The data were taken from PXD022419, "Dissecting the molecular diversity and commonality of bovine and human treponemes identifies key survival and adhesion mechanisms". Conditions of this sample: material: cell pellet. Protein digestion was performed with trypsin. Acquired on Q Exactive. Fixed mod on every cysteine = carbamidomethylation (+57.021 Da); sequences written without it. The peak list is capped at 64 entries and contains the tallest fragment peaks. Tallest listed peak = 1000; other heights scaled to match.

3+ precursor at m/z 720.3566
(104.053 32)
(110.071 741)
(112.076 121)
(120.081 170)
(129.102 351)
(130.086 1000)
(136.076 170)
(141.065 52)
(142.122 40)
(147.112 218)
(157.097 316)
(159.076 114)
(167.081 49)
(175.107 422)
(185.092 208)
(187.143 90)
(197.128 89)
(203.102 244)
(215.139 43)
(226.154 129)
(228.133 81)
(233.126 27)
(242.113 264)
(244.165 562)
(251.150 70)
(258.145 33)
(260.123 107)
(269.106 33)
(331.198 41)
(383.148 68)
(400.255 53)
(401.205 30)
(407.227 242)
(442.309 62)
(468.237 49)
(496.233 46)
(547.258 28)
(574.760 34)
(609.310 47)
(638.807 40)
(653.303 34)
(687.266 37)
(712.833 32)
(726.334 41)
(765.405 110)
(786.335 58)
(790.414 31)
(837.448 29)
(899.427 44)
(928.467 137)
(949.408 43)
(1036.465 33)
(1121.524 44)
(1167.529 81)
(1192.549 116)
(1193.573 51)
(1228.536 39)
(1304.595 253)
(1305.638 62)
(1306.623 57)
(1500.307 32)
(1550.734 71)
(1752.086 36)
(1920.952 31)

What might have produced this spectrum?
TTGVLNMHLASEDHFVYPK
Probability correct: 99%

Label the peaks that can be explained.
104.053: immonium M
110.071: immonium H
120.081: immonium F
129.102: y1-H2O
130.086: y1-NH3
136.076: immonium Y
141.065: int TG-H2O
147.112: y1
157.097: int GV
159.076: int TG
175.107: a2
185.092: b2-H2O
203.102: b2
226.154: y2-H2O
228.133: int LN
242.113: b3-H2O
244.165: y2
251.150: int HL
258.145: int TGV
260.123: b3
269.106: int MH
383.148: int NMH
401.205: int LASE
407.227: y3
496.233: int LNMH
790.414: y6
1121.524: y9
1192.549: y10
1305.638: y11